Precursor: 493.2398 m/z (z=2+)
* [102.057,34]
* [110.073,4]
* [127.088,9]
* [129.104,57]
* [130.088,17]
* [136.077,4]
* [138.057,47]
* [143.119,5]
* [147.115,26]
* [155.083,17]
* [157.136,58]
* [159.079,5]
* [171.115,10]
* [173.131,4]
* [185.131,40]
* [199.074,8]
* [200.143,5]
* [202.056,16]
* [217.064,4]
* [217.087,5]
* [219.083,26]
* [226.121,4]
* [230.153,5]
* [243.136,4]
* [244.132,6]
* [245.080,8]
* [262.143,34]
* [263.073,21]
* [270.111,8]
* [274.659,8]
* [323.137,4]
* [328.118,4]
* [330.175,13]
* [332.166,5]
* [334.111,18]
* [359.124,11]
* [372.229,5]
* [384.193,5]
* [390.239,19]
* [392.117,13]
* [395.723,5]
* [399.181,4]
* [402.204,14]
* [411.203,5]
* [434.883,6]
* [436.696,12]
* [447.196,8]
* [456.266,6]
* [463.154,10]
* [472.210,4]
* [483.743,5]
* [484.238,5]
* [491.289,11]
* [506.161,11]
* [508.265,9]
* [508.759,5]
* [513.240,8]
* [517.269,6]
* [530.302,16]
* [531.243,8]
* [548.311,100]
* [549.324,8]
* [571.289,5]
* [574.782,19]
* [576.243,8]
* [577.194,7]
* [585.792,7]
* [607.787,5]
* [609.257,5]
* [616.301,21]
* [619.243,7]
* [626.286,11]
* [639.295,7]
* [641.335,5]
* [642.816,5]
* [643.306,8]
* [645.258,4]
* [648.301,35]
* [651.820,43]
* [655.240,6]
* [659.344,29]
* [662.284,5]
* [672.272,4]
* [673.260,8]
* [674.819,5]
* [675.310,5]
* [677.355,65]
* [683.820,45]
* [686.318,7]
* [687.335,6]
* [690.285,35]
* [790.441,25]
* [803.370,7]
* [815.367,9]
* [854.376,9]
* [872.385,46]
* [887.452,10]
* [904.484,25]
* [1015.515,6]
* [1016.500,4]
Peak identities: 147.115 = y1, 456.266 = y4, 571.289 = y5, 686.318 = y6, 815.367 = y7, 872.385 = y8, 436.696 = y8^2+, 171.115 = b2, 129.104 = y1-18, 130.088 = y1-17, 200.143 = y2-18, 399.181 = y7-18^2+, 854.376 = y8-18, 143.119 = a2, 484.238 = precursor-18^2+, 102.057 = immonium E, 110.073 = immonium H
Rank 1: IGEDDHTAK [0.85]
Mods: none
Chemical formula: C40H64N12O17
Calculated monoisotopic mass: 984.4512 Da
Precursor error: +14.0 ppm
Intensity explained: 18%
Backbone bonds with an ion: 6 of 8
Measured neutral mass: 984.465 Da
Termini: one end was not made by the enzyme

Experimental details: Experimental condition: material: bacterial cells; medium: meat simulation medium; time: exponential growth phase. The peptides result from digestion with trypsin. Which instrument and fragmentation? Q Exactive HF-X and HCD.